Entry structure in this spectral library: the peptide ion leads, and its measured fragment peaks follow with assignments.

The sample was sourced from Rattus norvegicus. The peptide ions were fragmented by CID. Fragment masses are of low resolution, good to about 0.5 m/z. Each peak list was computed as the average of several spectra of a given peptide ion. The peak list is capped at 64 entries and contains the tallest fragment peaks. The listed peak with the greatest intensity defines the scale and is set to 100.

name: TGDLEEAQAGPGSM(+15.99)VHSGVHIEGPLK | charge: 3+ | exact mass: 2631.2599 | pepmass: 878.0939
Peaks
414.30	6 y4
698.30	9 b7-H2O
716.30	7 b7
754.20	7
765.90	6
782.70	5 y15^2
787.80	8
793.50	6 y7
798.90	6 b16^2
804.70	7
813.00	5
819.30	14
820.10	12
825.30	5
826.10	8
827.70	12
831.20	46 y16^2
832.30	17
835.70	5
844.30	12 b8
845.50	11
846.60	6
847.40	8
850.50	14
851.20	17
852.10	7
855.60	9
856.80	23
857.70	28
859.50	85 y17^2
860.20	100
861.20	23
861.70	8
862.80	11
863.70	11
864.60	6
865.40	9
866.40	13
867.10	7
868.30	6
895.20	5 y18^2
897.40	10 b9-H2O
898.60	7 b9-H2O isotope
915.40	12 b9
916.40	6 b9 isotope
919.00	6
949.80	5
950.50	23
951.30	31
952.20	7
954.40	6 b10-H2O
959.40	10 y19^2
994.80	46 y20^2
995.70	12
1027.50	7
1050.00	9
1050.80	10
1059.30	40 y21^2
1060.30	12
1110.30	9 b22^2
1114.80	7
1115.90	5
1123.50	15 y22^2
1124.40	14
Estimated probability: 98%

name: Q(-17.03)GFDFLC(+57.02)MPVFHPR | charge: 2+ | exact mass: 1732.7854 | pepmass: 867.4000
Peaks
272.20	12 y2
409.30	17 y3
431.10	22 b4
533.30	5
550.20	12 a5
556.30	16 y4
578.10	47 b5
579.20	16 b5 isotope
652.50	43 y10^2
653.40	7
691.20	27 b6
692.30	10 b6 isotope
708.10	6
745.20	12
752.40	100 y6
753.40	36 y6 isotope
754.50	6
760.10	10
789.80	7
795.40	43
796.90	5
814.30	6
816.50	5
817.60	6
831.90	24
832.90	7
833.40	7 b7-H2O
836.70	5
840.50	20
841.40	7
844.70	6
845.80	11
847.00	5
848.20	8
849.30	11
850.20	9
851.10	18
852.10	6
853.80	5
854.70	9
855.40	5
857.10	10
858.30	7
883.60	9 y7
884.50	5 y7 isotope
891.30	6
935.70	5
936.40	6
961.80	8
966.70	7
969.70	6
1025.80	6
1043.50	53 y8
1044.50	27 y8 isotope
1045.50	11
1058.30	8
1066.20	7
1123.90	7
1124.50	5
1156.60	14 y9
1157.60	7 y9 isotope
1193.00	5
1462.50	20 b12
1463.50	15 b12 isotope
Estimated probability: 99%

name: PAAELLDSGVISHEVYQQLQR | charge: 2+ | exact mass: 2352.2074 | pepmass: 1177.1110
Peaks
481.70	14
539.20	12
544.30	14 y4
595.30	13 b6
672.40	15 y5
710.30	30 b7
822.40	14 y14^2
835.40	41 y6
836.20	20
854.30	18 b9
925.60	14
934.40	37 y7
935.30	25
936.30	17
937.90	13
953.30	21 b10
954.30	13 b10 isotope
993.40	16
1045.60	13
1049.30	23
1057.50	14 y18^2
1063.50	27 y8
1064.50	23 y8 isotope
1066.30	15 b11
1093.50	28
1110.80	16
1134.40	17
1143.30	16
1146.90	24
1150.70	24
1151.30	24
1155.20	26
1159.50	52
1160.40	41
1168.00	23 precursor-H2O^2
1169.20	24
1200.40	47 y9
1201.60	36 y9 isotope
1271.40	14
1287.40	100 y10
1288.50	70 y10 isotope
1289.60	22
1290.40	20
1381.70	17
1400.50	81 y11
1401.60	56 y11 isotope
1402.50	26
1419.60	24 b14
1499.50	22 y12
1501.80	12
1518.60	33 b15
1519.60	21 b15 isotope
1556.70	31 y13
1557.80	18 y13 isotope
1626.50	16
1643.60	86 y14
1644.70	62 y14 isotope
1645.60	37
1681.60	17 b16
1682.70	14 b16 isotope
1758.60	28 y15
1759.80	25
1760.80	15
1871.90	17 y16
Estimated probability: 99%

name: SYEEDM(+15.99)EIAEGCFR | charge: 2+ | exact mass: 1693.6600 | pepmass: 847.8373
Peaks
319.30	19
464.20	13 y4-H2O
482.30	56 y4
593.30	13
611.30	71 y5
624.40	29
629.30	36
664.30	15 y6-H2O
682.30	48 y6
683.30	10 y6 isotope
700.10	46
701.30	9
712.90	8
744.10	9
744.80	12
756.50	12
757.10	8
771.10	49 b6
772.30	10
773.70	10
777.40	11
782.20	10
782.70	21
794.30	10
795.30	50 y7
802.70	10
803.70	9
804.40	8 y13^2
810.00	18
811.30	8
812.30	12
815.70	9
817.50	27
820.50	10
824.30	9
825.10	12
826.20	43
826.90	15
827.50	10
829.40	57
830.40	56
831.30	13
838.50	20
839.80	9
900.20	38 b7
906.50	9
924.30	39 y8
977.40	10
995.40	32
1013.20	67 b8
1014.40	14
1048.30	10
1066.40	26 b9-H2O
1067.50	8 b9-H2O isotope
1084.30	100 b9
1085.30	15 b9 isotope
1179.50	10
1213.20	72 b10
1214.30	15 b10 isotope
1376.20	61
1377.30	12
1477.30	29
1478.30	10
1530.40	18
Estimated probability: 99%

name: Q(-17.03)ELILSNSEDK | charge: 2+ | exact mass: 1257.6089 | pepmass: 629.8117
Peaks
262.20	1
354.10	7 b3
439.10	12 a4
440.10	1
467.10	42 b4
468.20	4 b4 isotope
478.30	6 y4
509.80	4 y9^2
552.30	2
562.50	1
563.30	2 b5-NH3
574.10	1
575.20	2 y5-NH3
580.10	39 b5
581.10	5 b5 isotope
585.00	3
586.00	1
592.30	12 y5
593.20	3 y5 isotope
594.00	3
596.60	3
597.10	1
598.00	2
599.10	2
601.40	2
602.70	6
603.70	2
604.50	1
605.30	1
607.40	3
608.20	4
609.00	2
610.70	2
611.80	9
613.00	3
614.50	2
615.40	1
616.40	1
617.70	5
618.60	3
620.00	6
620.90	11 precursor-H2O^2
621.40	1
649.30	2 b6-H2O
661.30	3 y6-H2O
662.30	3 y6-NH3
667.30	5 b6
679.30	58 y6
680.40	7 y6 isotope
695.70	2
763.30	2
774.40	6 y7-H2O
775.40	5
792.40	100 y7
793.40	14 y7 isotope
867.30	1
868.40	1
870.60	1
902.30	3
905.40	5 y8
906.40	1 y8 isotope
979.30	1
997.40	1
1112.20	2
Estimated probability: 99%